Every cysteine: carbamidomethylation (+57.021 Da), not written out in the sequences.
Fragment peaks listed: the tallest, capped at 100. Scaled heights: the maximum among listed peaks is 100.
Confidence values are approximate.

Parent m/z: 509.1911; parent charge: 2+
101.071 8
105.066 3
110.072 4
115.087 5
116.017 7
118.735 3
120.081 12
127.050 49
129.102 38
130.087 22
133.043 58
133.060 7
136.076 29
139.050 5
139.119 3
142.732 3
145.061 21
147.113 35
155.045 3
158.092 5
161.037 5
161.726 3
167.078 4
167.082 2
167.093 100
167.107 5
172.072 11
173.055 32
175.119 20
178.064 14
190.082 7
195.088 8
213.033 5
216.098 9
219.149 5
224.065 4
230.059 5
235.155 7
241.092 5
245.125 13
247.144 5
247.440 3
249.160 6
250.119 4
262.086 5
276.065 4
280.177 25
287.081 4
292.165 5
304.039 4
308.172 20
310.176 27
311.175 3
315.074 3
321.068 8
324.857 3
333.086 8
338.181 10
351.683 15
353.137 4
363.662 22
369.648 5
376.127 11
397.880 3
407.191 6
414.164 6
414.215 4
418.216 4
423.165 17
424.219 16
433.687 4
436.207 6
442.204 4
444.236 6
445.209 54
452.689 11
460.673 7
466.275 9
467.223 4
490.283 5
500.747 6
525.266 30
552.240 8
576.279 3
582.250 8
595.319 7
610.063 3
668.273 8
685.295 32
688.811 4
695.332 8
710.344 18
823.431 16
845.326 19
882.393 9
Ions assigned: 147.113 -> y(1), 310.176 -> y(2), 424.219 -> y(3), 525.266 -> y(4), 685.295 -> y(5), 845.326 -> y(6), 423.165 -> y(6)^2+, 173.055 -> b(2), 333.086 -> b(3), 129.102 -> y(1)-H2O, 130.087 -> y(1)-NH3, 292.165 -> y(2)-H2O, 407.191 -> y(3)-NH3, 668.273 -> y(5)-NH3, 414.164 -> y(6)-H2O^2+, 155.045 -> b(2)-H2O, 315.074 -> b(3)-H2O, 145.061 -> a(2), 376.127 -> internal CTN, 133.043 -> immonium C(cam), 136.076 -> immonium Y
Leading candidate: GDCCTNYK
Reliability: 99%
Modified residues: only the fixed ones | Elemental formula: C39H60N12O16S2 | Error: -1.5 ppm | Backbone bonds with an ion: 6 of 7 | Neutral mass: 1016.368 Da

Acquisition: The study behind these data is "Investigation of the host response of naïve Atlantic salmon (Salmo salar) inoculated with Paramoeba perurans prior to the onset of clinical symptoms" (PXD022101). Sample species: Salmo salar. Sample details: material: blood serum. Protein digestion was performed with trypsin. Fragmentation: HCD; instrument: Q Exactive.